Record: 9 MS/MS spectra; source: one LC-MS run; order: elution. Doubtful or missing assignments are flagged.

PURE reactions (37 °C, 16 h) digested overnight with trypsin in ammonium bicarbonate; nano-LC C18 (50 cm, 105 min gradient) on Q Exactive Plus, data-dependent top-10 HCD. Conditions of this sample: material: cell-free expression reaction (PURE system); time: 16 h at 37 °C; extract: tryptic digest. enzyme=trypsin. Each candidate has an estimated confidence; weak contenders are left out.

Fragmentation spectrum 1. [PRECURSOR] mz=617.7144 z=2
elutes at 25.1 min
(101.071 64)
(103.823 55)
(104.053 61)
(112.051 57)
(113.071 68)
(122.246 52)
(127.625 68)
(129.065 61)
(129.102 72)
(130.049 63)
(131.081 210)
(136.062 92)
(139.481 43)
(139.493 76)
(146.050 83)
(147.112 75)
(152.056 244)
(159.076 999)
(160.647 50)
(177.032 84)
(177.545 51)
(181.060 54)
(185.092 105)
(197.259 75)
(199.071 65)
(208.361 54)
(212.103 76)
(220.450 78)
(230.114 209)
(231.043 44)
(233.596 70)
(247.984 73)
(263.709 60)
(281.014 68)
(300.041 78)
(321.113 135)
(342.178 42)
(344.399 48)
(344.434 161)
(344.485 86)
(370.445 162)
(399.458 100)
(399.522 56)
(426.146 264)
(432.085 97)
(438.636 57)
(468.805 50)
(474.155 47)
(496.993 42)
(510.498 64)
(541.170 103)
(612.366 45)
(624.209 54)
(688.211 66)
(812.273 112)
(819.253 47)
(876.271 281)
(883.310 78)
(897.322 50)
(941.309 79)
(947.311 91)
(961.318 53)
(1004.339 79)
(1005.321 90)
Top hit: unassigned

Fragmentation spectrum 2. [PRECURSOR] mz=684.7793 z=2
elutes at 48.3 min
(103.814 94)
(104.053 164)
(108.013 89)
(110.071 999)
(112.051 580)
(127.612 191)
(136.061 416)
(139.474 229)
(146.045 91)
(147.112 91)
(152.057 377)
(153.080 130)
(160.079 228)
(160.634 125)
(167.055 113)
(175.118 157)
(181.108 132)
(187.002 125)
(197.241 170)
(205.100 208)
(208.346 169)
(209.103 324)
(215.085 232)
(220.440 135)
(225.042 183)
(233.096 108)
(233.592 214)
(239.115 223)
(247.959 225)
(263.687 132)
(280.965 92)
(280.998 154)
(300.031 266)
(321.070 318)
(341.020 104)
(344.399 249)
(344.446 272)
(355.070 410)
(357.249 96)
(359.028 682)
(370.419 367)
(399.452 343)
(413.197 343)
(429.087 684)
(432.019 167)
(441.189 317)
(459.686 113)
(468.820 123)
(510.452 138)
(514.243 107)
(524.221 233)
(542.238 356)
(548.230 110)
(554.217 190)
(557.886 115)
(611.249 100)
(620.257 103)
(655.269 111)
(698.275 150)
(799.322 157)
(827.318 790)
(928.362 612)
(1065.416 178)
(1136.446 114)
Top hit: MTAHTPC(gsh)FR 85%; else another sequence or form 15%
Molecular formula: C55H85N17O18S3 | Precursor error: +1.4 ppm | Stretches of unproven order: M1-T2, P6-F8
Matched peaks: 104.053 is imm M | 110.071 is imm H | 175.118 is y(1)+ | 205.100 is a(2)+ | 215.085 is b(2)-H2O+ | 233.096 is b(2)+ | 413.197 is a(4)+ | 441.189 is b(4)+ | 514.243 is a(5)+ | 524.221 is b(5)-H2O+ | 542.238 is b(5)+ | 827.318 is y(4)+ | 928.362 is y(5)+ | 1065.416 is y(6)+ | 1136.446 is y(7)+

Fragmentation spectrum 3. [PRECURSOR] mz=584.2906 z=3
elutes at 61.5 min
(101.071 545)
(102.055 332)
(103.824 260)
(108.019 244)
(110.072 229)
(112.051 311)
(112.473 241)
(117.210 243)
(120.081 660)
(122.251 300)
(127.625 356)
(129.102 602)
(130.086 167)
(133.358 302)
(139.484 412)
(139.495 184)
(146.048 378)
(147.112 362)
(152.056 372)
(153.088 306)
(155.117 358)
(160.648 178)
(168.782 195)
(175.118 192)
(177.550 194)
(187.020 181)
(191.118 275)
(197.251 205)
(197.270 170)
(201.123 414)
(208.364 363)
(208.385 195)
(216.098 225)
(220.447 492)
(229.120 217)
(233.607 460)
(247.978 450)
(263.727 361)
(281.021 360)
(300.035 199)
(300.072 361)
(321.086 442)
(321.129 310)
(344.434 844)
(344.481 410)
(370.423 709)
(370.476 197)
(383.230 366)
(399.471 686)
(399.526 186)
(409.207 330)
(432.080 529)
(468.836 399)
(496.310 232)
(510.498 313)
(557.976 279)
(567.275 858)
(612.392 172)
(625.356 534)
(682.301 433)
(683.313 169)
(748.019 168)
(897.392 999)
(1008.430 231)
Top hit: (+26)-LKDLETQSQDGTFDK 90%
Precursor error: +4.5 ppm | Stretches of unproven order: L1-D3, T6-Q7, S8-Q9, G11-T12, F13-D14
Matched peaks: 101.071 is imm Q | 102.055 is imm E | 120.081 is imm F | 129.102 is y(1)-H2O+ | 130.086 is y(1)-NH3+ | 147.112 is y(1)+ | 383.230 is b(3)+ | 409.207 is y(3)+ | 496.310 is b(4)+ | 567.275 is y(5)+ | 625.356 is b(5)+ | 682.301 is y(6)+ | 897.392 is y(8)+ | 1008.430 is y(9)-NH3+

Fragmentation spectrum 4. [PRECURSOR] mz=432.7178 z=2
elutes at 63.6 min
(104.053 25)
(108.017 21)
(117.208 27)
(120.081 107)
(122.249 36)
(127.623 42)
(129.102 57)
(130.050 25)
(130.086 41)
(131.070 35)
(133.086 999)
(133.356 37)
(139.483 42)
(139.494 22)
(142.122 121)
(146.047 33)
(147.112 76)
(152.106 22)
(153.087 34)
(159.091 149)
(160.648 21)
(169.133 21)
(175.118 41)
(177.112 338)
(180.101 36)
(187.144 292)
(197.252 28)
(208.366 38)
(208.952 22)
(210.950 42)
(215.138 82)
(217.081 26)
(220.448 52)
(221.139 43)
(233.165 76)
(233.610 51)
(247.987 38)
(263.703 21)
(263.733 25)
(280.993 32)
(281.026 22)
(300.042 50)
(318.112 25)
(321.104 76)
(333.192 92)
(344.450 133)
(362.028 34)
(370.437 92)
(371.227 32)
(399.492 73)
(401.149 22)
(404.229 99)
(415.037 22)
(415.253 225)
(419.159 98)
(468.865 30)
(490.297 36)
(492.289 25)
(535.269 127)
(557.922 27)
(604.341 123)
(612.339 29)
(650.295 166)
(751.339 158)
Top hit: ITDMAWK 99%
Molecular formula: C39H61N9O11S | Precursor error: -0.1 ppm | Peptide ends: one end was not made by the enzyme | Stretches of unproven order: none
Matched peaks: 104.053 is imm M | 129.102 is y(1)-H2O+ | 130.086 is y(1)-NH3+ | 147.112 is y(1)+ | 159.091 is imm W | 187.144 is a(2)+ | 215.138 is b(2)+ | 318.112 is internal DMA | 333.192 is y(2)+ | 404.229 is y(3)+ | 419.159 is internal TDMA | 535.269 is y(4)+ | 650.295 is y(5)+ | 751.339 is y(6)+

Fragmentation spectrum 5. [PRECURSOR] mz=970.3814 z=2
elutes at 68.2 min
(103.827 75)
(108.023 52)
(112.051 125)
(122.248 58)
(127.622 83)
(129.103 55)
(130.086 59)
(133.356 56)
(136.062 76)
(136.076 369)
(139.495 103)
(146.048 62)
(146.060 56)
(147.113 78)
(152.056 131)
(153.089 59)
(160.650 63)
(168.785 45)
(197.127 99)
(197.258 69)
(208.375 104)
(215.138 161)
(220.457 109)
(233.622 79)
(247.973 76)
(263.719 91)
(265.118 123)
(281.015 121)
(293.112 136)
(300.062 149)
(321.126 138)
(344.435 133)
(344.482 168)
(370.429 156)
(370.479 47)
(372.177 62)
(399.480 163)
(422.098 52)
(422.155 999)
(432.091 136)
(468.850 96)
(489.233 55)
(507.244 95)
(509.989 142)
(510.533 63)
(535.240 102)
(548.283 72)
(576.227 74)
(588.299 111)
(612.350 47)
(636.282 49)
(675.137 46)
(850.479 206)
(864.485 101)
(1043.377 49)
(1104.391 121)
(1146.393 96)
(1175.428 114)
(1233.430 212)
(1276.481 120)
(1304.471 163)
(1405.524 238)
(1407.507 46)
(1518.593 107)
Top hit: YEEITASCSC(gsh)GNVMK 85%; else another sequence or form 15%
Molecular formula: C76H122N20O31S4 | Precursor error: +0.8 ppm | Stretches of unproven order: Y1-E2, S9-C10, G11-M14
Matched peaks: 129.103 is y(1)-H2O+ | 130.086 is y(1)-NH3+ | 136.076 is imm Y | 147.113 is y(1)+ | 265.118 is a(2)+ | 293.112 is b(2)+ | 372.177 is internal EEI | 422.155 is b(3)+ | 507.244 is a(4)+ | 535.240 is b(4)+ | 548.283 is y(5)+ | 636.282 is b(5)+ | 1043.377 is y(7)+ | 1146.393 is y(8)+ | 1233.430 is y(9)+ | 1304.471 is y(10)+ | 1405.524 is y(11)+ | 1518.593 is y(12)+

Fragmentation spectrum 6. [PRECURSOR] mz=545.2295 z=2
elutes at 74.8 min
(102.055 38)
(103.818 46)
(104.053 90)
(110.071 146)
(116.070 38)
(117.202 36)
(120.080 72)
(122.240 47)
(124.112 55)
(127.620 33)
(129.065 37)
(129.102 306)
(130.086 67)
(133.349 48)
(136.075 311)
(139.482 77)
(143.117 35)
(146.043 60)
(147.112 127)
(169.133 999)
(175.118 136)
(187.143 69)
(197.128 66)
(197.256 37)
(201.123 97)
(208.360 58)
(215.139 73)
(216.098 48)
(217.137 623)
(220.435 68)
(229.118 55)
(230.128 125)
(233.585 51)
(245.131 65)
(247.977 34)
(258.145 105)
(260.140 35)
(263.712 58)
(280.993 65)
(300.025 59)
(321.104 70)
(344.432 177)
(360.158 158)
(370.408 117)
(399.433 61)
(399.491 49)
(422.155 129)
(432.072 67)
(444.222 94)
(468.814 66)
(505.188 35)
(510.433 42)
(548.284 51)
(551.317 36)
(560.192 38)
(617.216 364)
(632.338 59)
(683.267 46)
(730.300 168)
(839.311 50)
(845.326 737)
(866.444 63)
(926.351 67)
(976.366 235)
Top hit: LMDLGC(cys)YR 85%; else another sequence or form 15%
Molecular formula: C44H72N12O14S3 | Precursor error: -0.8 ppm | Stretches of unproven order: C6-Y7
Matched peaks: 104.053 is imm M | 136.075 is imm Y | 175.118 is y(1)+ | 217.137 is a(2)+ | 245.131 is b(2)+ | 360.158 is b(3)+ | 560.192 is y(3)+ | 617.216 is y(4)+ | 730.300 is y(5)+ | 845.326 is y(6)+ | 976.366 is y(7)+

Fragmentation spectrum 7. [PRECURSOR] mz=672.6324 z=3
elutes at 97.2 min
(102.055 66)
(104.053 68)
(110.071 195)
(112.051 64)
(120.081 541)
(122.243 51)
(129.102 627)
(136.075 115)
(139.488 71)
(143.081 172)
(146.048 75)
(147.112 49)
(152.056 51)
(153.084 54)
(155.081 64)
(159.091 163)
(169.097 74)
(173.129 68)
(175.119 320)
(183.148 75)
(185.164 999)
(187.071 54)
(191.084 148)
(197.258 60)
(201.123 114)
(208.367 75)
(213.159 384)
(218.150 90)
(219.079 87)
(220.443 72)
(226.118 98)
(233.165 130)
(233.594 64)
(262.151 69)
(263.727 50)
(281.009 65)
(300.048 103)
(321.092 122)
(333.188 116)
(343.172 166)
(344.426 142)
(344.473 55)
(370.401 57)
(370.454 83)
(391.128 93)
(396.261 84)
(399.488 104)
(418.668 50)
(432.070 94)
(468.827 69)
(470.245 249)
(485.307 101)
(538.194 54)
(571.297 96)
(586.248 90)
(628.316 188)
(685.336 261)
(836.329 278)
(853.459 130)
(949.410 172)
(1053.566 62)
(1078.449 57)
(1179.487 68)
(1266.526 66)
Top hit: VLSMGDFSTELC(triox)GGTHASR 90%
Molecular formula: C81H130N24O32S2 | Precursor error: +1.5 ppm | Stretches of unproven order: V1-L2, S3-F7
Matched peaks: 102.055 is imm E | 104.053 is imm M | 110.071 is imm H | 120.081 is imm F | 173.129 is internal LS-CO | 175.119 is y(1)+ | 185.164 is a(2)+ | 191.084 is internal SM-CO | 201.123 is internal LS | 213.159 is b(2)+ | 219.079 is internal SM | 262.151 is y(2)+ | 333.188 is y(3)+ | 343.172 is y(7)++ | 391.128 is internal SMGD | 418.668 is y(8)++ | 470.245 is y(4)+ | 571.297 is y(5)+ | 628.316 is y(6)+ | 685.336 is y(7)+ | 836.329 is y(8)+ | 949.410 is y(9)+ | 1078.449 is y(10)+ | 1179.487 is y(11)+ | 1266.526 is y(12)+

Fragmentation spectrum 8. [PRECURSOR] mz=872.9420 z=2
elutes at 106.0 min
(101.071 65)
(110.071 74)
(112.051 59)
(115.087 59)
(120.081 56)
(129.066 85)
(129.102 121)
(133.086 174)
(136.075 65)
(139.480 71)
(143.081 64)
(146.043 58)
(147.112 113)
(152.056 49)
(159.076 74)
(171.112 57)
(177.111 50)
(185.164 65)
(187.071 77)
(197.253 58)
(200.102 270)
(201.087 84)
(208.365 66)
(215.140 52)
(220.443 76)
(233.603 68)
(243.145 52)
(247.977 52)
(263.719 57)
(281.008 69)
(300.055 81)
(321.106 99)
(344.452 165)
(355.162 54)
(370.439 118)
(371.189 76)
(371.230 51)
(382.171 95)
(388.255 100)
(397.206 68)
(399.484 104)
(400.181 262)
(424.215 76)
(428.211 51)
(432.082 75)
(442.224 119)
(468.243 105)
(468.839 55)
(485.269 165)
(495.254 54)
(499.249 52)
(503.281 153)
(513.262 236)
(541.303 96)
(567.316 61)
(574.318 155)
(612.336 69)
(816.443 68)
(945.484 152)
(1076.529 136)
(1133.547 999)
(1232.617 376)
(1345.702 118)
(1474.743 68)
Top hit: not identified

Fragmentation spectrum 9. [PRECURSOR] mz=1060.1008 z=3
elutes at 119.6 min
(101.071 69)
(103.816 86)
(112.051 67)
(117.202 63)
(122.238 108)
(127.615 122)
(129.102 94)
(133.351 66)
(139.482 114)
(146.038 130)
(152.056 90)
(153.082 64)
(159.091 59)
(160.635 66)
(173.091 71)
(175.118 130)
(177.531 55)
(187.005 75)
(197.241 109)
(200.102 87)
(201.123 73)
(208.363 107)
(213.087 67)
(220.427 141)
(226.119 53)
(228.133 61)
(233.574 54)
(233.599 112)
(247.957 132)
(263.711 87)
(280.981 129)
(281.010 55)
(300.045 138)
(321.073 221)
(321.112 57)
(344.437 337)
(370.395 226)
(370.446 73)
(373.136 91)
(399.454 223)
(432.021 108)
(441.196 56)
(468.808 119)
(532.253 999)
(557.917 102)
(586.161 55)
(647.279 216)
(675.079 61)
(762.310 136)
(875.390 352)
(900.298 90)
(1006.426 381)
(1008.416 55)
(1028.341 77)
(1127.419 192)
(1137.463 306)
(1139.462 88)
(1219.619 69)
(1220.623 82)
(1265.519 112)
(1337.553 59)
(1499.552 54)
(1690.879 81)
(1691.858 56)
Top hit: C(cys)FTDWQQVQEDIETAQMMLDDPEMR 85%; else another sequence or form 15%
Molecular formula: C131H200N34O48S5 | Precursor error: -1.6 ppm | Stretches of unproven order: C1-D4, W5-Q6, Q7-V8, Q9-D11, I12-A15, P22-M24
Matched peaks: 101.071 is imm Q | 159.091 is imm W | 175.118 is y(1)+ | 373.136 is internal QED | 441.196 is internal LDDP | 532.253 is y(4)+ | 586.161 is b(4)+ | 647.279 is y(5)+ | 762.310 is y(6)+ | 875.390 is y(7)+ | 900.298 is b(6)+ | 1006.426 is y(8)+ | 1127.419 is b(8)+ | 1137.463 is y(9)+ | 1265.519 is y(10)+ | 1499.552 is b(11)+